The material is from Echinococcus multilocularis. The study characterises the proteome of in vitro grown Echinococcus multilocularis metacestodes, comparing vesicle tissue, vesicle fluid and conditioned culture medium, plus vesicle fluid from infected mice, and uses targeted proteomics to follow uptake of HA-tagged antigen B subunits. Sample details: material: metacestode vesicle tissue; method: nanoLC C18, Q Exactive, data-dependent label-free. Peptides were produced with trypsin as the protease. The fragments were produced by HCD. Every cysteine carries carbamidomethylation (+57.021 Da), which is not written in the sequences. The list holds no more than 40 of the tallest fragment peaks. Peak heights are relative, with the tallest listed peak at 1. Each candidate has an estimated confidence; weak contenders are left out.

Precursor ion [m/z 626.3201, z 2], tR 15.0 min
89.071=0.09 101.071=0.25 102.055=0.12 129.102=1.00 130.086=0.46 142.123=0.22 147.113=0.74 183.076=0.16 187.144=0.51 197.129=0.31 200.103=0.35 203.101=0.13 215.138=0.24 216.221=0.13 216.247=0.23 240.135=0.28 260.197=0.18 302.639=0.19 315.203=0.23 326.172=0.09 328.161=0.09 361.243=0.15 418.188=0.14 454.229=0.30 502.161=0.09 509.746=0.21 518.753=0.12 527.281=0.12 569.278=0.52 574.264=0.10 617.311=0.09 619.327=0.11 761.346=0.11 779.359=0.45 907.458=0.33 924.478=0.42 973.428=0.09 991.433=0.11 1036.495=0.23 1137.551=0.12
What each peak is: [(147.113, "y1"), (260.197, "y2"), (361.243, "y3"), (619.327, "y5"), (779.359, "y6"), (907.458, "y7"), (454.229, "y7^2"), (1036.495, "y8"), (518.753, "y8^2"), (1137.551, "y9"), (569.278, "y9^2"), (215.138, "b2"), (761.346, "b6"), (991.433, "b8"), (129.102, "y1-H2O"), (130.086, "y1-NH3"), (509.746, "y8-H2O^2"), (197.129, "b2-H2O"), (326.172, "b3-H2O"), (973.428, "b8-H2O"), (187.144, "a2"), (617.311, "parent-NH3^2"), (102.055, "Imm-E")]
Likeliest peptide: ITEKCEETIK as its M+1 isotope
Confidence: 90%
PTMs: only the fixed ones
Formula: C52H91N13O20S
Theoretical neutral mass: 1249.6224 Da
Bonds covered: 9 of 9
Precursor neutral mass: 1250.626 Da (M+1 peak)
Order taken from the database: none